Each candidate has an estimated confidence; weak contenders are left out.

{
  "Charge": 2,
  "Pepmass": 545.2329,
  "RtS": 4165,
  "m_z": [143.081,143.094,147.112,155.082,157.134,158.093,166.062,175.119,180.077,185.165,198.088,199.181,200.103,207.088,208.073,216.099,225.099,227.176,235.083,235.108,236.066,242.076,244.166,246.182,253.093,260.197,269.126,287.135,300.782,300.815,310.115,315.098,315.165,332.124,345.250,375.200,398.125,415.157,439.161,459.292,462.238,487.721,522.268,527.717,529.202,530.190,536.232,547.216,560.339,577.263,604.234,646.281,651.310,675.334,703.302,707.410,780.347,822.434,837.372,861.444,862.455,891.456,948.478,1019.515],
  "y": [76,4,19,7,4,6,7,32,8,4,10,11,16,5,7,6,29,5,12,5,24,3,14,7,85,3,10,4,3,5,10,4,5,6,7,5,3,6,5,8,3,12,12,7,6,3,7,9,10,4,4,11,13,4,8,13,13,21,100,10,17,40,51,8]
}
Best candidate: DHGEEFAER (very strong)
Mass error: -1.0 ppm
Intensity explained: 39%
Backbone bonds with an ion: 7 of 8
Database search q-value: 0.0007
Measured neutral mass: 1088.451 Da
Peptide ends: one end was not made by the enzyme
Fragment assignments: 837.372 y(7), 253.093 b(2), 175.119 y(1), 225.099 a(2), 651.310 y(5), 780.347 y(6), 235.083 b(2)-H2O, 522.268 y(4), 487.721 y(8)++, 310.115 b(3), 536.232 precursor-H2O++, 158.093 y(1)-NH3, 439.161 b(4), 375.200 y(3), 287.135 y(2)-NH3

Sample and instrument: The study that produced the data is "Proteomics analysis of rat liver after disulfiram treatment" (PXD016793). Sample origin: Rattus norvegicus. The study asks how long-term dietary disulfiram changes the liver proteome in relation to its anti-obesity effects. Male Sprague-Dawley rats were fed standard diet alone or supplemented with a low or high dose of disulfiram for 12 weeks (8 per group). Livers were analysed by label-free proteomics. The sample: strain: Sprague-Dawley; material: liver; treatment: none (standard diet alone); dose: 0 mg/kg body weight; medium: standard diet; time: 12 weeks. The proteins were cleaved with trypsin. These are HCD spectra acquired on Q Exactive.